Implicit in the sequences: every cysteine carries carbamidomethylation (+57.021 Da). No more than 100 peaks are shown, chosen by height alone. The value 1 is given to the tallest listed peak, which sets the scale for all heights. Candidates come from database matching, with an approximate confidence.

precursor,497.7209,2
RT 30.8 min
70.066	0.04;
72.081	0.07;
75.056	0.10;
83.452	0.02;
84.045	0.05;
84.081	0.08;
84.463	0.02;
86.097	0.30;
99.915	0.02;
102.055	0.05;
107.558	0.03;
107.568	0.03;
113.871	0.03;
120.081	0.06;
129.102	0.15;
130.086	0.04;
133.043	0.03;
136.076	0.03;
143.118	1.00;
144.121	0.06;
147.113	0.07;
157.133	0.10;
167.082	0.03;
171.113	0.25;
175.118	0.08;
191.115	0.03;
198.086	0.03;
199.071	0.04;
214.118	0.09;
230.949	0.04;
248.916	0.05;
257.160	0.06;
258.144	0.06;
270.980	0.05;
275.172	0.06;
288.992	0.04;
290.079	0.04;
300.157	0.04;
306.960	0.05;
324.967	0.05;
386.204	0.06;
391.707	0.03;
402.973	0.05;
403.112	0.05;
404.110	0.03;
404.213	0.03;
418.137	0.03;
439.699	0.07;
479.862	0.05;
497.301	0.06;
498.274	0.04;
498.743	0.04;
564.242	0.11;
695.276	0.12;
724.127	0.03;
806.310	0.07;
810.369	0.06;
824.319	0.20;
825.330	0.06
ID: GIEMCEQK (high, 99%)
Precursor mass error: +1.3 ppm
Cleavages seen: 6 of 7
Order not fixed by the main ion series: G1-I2
Peak assignments: imm E-18 at 84.045, imm K-17 at 84.081, imm L/I at 86.097, imm E at 102.055, y1-18 at 129.102, y1-17 at 130.086, imm C(cam) at 133.043, a2 at 143.118, a2 iso1 at 144.121, y1 at 147.113, b2 at 171.113, y2-18 at 257.160, y2-17 at 258.144, y2 at 275.172, internal-CE at 290.079, b3 at 300.157, y3-18 at 386.204, y3 at 404.213, internal-CEQ at 418.137, y4 at 564.242, y5 at 695.276, y6-18 at 806.310, y6 at 824.319

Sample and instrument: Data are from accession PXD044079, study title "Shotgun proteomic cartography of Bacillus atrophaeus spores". The sample under study is from Bacillus atrophaeus ATCC 9372. The sample: strain: ATCC 9372; material: spores; extract: SDS-PAGE single band, trypsin digest. Digestion enzyme: trypsin. MS instrument: Q Exactive HF.